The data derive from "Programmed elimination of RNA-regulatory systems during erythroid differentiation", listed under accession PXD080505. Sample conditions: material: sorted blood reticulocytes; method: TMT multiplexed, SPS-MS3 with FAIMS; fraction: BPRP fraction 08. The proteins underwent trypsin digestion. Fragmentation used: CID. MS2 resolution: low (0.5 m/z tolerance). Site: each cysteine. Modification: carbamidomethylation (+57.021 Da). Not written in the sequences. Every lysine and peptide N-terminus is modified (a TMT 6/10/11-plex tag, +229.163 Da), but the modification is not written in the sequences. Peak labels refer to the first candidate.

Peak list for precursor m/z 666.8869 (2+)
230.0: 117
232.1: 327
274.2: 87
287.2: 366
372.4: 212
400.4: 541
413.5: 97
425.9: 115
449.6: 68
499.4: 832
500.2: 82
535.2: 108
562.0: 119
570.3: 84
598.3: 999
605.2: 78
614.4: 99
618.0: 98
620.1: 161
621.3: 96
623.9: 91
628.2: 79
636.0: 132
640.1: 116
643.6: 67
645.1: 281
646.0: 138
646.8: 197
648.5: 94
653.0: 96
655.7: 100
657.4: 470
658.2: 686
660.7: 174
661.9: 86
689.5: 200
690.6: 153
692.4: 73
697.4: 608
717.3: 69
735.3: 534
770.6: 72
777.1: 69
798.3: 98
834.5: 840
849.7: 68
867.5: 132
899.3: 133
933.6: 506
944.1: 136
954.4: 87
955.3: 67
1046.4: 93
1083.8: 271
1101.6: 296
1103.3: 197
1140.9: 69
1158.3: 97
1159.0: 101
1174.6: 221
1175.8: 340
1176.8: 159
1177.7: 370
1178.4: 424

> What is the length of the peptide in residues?
11 residues.

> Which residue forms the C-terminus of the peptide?
Arginine (R)

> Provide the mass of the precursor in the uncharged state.
1331.759 Da, found by subtracting 1.00728 from the m/z and multiplying the difference by 2.

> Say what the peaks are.
y2 (232.1), y5 (535.2), y6 (636.0), y7 (735.3), y8 (834.5), y9 (933.6), y10 (1046.4), b1 (287.2), b2 (400.4), b3 (499.4), b4 (598.3), b5 (697.4), b9 (1101.6), y7-H2O (717.3), b7-H2O (867.5), b10-H2O (1140.9), a2 (372.4), a4 (570.3), a6 (770.6), precursor-H2O++ (658.2)

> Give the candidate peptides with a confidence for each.
1. GLVVVTSSEGR (high, 99%)

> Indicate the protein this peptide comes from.
E3 ubiquitin-protein ligase HECTD1 (HECTD1, Q9ULT8, Homo sapiens), residues 1097 to 1107 (shared; other genes: 1).

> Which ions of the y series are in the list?
y2, y5, y6, y7, y8, y9 and y10.

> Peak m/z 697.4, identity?
For m/z 697.4, the assignment is b5: the first 5 residues (GLVVV), charge 1+.